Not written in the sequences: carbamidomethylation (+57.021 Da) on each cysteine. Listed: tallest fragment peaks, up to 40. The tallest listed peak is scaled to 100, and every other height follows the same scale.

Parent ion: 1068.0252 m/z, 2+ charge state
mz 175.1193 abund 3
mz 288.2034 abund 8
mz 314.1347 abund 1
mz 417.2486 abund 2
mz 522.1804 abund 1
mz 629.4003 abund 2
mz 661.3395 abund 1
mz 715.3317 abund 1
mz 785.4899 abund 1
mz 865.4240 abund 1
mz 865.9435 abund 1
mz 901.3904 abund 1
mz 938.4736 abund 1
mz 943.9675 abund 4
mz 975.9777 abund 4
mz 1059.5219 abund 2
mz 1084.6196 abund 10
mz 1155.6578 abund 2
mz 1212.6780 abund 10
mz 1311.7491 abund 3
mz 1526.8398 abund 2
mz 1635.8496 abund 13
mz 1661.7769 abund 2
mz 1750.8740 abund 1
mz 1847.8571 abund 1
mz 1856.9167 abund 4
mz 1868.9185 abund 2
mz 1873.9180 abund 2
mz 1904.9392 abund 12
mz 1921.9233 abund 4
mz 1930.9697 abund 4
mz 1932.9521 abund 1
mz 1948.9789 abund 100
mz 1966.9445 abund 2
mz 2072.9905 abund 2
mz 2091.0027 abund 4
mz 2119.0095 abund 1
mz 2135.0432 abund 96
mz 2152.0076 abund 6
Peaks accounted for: 175.1193 y1, 288.2034 y2, 417.2486 y3, 629.4003 y5, 785.4899 y7, 1084.6196 y10, 1155.6578 y11, 1212.6780 y12, 1311.7491 y13, 1526.8398 y15, 1750.8740 y17, 1948.9789 y19, 522.1804 b5, 1847.8571 b19, 1930.9697 y19-H2O, 1059.5219 precursor-NH3²⁺, 2135.0432 precursor, 314.1347 int(DPT)
Top hit: ADPTDSSQVGAPMAGVLVELR and a sodium ion in place of a proton (+21.982 Da), position not fixed by the fragments, probability 90%

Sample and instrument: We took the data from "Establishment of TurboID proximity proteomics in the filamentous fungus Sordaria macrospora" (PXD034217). The sample material stems from Sordaria macrospora. Recorded for this sample: material: mycelium; medium: Sordaria Westergaard's medium with 50 nM biotin and 40 mg/L arginine; time: 4 days growth; treatment: biotin boost 10 µM, 30 min; extract: biotin affinity purification (Strep-Tactin). For digestion, trypsin was used. Tandem mass spectra were obtained on Q Exactive HF. Note that fragments of known charge are reported as if singly charged.